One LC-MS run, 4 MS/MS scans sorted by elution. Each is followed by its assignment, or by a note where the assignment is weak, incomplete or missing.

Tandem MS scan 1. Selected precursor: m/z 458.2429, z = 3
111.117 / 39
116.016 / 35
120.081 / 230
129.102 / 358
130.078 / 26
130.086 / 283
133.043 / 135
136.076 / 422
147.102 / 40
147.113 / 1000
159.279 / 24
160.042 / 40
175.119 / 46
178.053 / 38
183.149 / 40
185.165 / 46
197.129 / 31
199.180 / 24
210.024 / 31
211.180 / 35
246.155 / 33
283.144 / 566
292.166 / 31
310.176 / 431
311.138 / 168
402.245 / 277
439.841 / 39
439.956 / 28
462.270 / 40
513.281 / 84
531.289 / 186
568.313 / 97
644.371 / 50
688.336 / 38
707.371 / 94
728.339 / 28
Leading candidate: no confident match

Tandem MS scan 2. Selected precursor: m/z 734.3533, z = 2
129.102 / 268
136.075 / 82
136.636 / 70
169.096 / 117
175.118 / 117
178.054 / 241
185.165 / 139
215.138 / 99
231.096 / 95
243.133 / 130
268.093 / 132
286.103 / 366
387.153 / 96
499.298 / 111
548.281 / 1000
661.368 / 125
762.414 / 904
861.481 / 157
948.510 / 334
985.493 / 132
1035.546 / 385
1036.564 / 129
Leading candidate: N[+0.9840]STESSVTIPFER (highly likely)
Order not shown by the fragments: N1-E4, P10-E12
Fragment ions: 175.118 y1, 548.281 y4, 661.368 y5, 762.414 y6, 861.481 y7, 948.510 y8, 1035.546 y9, 286.103 b3-H2O, 215.138 int(TI), 231.096 int(TE)

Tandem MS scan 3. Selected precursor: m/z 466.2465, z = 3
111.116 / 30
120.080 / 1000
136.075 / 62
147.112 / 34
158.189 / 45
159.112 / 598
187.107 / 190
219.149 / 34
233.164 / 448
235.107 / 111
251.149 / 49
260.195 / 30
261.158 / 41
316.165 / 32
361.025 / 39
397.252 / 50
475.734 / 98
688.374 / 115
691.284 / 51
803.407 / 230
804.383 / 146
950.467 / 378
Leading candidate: no confident match

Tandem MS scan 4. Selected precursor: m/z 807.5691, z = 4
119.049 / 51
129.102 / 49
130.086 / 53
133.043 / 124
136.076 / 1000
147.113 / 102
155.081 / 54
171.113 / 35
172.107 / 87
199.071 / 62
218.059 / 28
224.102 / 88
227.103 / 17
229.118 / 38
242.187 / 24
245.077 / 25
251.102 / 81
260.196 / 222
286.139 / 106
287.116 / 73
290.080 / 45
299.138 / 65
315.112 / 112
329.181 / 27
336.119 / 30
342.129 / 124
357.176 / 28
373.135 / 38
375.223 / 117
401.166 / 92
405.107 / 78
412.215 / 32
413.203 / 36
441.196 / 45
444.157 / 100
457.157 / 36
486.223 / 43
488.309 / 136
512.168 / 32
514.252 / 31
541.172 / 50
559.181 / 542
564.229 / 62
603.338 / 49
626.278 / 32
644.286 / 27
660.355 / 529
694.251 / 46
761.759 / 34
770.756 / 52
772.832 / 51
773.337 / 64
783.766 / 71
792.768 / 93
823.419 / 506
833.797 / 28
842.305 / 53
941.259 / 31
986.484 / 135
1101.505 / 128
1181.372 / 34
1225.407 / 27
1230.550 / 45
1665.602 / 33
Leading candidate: IGDSDGTGNC[+57.0215]EDPEDVPGC[+57.0215]EDYYGDLDLK plus a sodium ion in place of a proton (+21.982 Da), site not determined (about even)
Fragment ions: 147.113 y1, 260.196 y2, 375.223 y3, 488.309 y4, 603.338 y5, 660.355 y6, 823.419 y7, 412.215 y7++, 986.484 y8, 1101.505 y9, 1230.550 y10, 772.832 y13++, 171.113 b2, 286.139 b3, 129.102 y1-H2O, 130.086 y1-NH3, 242.187 y2-H2O, 1225.407 b12-H2O, 1665.602 b16-H2O, 155.081 int(PG), 218.059 int(GC[+57.0215]), 227.103 int(PE), 229.118 int(DL), 245.077 int(ED), 290.080 int(C[+57.0215]E), 315.112 int(PGC[+57.0215]), 336.119 int(YGD), 342.129 int(EDP), 401.166 int(GDLD), 405.107 int(C[+57.0215]ED), 441.196 int(PEDV), 444.157 int(PGC[+57.0215]E), 457.157 int(DPED), 559.181 int(PGC[+57.0215]ED), 133.043 Imm-C(cam), 136.076 Imm-Y, 773.337 y13++ M+1

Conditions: Proteomic analysis of elytra; LC-MS/MS on a TripleTOF 5600. Sample conditions: material: elytra; time: tanned elytra stage; method: TripleTOF 5600. The sample was digested using trypsin.